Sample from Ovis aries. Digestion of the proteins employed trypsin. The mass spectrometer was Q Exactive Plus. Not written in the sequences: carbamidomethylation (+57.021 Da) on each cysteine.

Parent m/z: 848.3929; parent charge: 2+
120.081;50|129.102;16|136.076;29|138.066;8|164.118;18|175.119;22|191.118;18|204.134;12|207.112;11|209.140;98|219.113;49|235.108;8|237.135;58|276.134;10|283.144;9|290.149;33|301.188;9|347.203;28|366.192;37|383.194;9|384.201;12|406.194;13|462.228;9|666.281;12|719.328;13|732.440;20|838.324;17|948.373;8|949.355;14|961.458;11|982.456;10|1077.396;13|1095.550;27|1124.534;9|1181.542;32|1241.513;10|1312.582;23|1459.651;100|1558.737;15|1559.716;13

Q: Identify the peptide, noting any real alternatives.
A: HVFMGYLEQEDATR
Assignment confidence: 99%

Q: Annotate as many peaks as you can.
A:
ion	m/z
F immonium	120.081
Y immonium	136.076
y1	175.119
a2	209.140
b2	237.135
y3	347.203
b3-H2O	366.192
b3	384.201
YLE internal	406.194
y4	462.228
y6	719.328
y8	961.458
y10	1181.542
y11	1312.582
y12	1459.651

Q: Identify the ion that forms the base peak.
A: The ion y12 gives the peak at m/z 1459.651; it corresponds to the last 12 residues (FMGYLEQEDATR), charge 1+.

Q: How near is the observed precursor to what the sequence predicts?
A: From the calculated m/z, 848.3934, an error of -0.6 ppm follows.